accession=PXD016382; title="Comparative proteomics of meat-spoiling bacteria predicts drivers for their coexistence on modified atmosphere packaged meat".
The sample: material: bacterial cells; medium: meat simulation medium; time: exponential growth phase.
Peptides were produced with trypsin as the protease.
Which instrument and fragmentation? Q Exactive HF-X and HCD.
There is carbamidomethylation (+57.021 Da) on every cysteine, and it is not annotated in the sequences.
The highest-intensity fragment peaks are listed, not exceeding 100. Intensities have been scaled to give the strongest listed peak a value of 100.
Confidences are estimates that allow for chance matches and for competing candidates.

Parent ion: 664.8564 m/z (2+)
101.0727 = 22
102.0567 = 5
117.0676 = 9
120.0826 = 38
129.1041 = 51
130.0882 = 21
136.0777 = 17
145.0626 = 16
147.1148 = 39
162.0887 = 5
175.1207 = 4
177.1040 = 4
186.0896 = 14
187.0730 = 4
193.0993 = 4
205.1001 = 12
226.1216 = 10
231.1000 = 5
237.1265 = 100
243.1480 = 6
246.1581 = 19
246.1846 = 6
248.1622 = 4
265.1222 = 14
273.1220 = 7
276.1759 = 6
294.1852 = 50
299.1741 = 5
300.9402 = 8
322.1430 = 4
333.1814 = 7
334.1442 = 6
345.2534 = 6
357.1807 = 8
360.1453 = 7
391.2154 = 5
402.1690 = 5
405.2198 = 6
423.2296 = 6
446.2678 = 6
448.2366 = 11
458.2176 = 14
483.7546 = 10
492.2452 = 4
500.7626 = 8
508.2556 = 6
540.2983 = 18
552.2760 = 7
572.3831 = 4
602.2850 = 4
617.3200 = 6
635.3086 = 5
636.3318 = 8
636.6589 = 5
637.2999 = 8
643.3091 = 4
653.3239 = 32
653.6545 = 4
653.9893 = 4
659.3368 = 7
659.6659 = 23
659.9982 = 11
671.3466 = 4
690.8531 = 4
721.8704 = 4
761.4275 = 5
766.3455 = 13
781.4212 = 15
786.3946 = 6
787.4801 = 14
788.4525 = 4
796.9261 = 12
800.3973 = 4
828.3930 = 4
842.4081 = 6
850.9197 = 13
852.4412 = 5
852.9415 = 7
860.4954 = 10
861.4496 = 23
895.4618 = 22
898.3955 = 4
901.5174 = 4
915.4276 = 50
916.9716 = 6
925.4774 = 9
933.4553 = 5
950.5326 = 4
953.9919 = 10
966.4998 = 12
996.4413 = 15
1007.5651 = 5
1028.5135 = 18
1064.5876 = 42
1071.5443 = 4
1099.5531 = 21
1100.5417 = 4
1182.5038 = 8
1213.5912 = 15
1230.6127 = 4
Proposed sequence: TYGGYSQNIVVK, probability 99%
Chemical formula: C60H93N15O19; Calculated mass: 1327.6772 Da; Precursor error: +15.8 ppm; Protein: NAD(P)-dependent alcohol dehydrogenase (RAK27_17310, A0AAW9KB76); Protein positions: 130-141; Stretches of unproven order: T1-Y2, S6-Q7, N8-I9
Fragment matches: immonium Q 101.0727, y1-H2O 129.1041, y1-NH3 130.0882, immonium Y 136.0777, y1 147.1148, a2 237.1265, y2 246.1846, b2 265.1222, b3 322.1430, y3 345.2534, y5 572.3831, y7 787.4801, y8 950.5326, y9 1007.5651, y10 1064.5876
Likely interfering peptide: FGETEEEFDAR, charge 2, m/z 665.29; its peaks: y1 175.1207, b2 205.1001, y2 246.1581, b3 334.1442, y4 508.2556, y5 637.2999, y6 766.3455, y8 996.4413, y10 1182.5038